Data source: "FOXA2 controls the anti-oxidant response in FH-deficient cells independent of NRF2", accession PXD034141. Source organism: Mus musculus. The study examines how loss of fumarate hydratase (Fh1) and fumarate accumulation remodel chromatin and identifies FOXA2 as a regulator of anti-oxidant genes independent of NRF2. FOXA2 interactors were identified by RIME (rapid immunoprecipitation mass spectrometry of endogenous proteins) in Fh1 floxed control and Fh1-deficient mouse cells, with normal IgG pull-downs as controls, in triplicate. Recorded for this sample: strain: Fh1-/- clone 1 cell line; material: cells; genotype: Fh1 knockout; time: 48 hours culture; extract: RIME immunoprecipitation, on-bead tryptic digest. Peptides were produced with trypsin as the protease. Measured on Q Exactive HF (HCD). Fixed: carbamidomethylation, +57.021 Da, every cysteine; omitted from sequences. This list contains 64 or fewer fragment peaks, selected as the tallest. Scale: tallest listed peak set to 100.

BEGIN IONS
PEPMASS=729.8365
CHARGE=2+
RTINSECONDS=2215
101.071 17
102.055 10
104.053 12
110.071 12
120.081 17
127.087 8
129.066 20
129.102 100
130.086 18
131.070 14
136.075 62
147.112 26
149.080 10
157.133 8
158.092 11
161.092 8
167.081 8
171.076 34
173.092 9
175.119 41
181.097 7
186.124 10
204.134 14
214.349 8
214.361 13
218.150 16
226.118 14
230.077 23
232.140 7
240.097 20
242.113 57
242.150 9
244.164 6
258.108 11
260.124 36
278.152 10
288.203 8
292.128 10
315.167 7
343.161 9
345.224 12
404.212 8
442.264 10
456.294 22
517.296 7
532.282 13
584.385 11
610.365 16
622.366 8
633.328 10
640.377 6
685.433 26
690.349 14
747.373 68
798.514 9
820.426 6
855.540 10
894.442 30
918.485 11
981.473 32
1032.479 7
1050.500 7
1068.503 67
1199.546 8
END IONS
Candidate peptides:
* TSAMSSFGGTGGGSVR	99%
Mods: none
Calculated mass: 1457.6569 Da
Mass error: +1.1 ppm
Explained intensity: 41%
Bonds covered: 9 of 15
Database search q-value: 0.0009
From protein: Keratin, type I cytoskeletal 19 (Krt19, P19001)
Specificity: one end was not made by the enzyme
Peaks accounted for:
y9: 747.373
y12: 1068.503
b3-H2O: 242.113
y1: 175.119
b3: 260.124
b2-H2O: 171.076
y11: 981.473
y10: 894.442
immonium F: 120.081
y8: 690.349
y6: 532.282
immonium M: 104.053
y1-NH3: 158.092
int(SFG): 292.128
y7: 633.328
y13: 1199.546
a2: 161.092
y12-H2O: 1050.500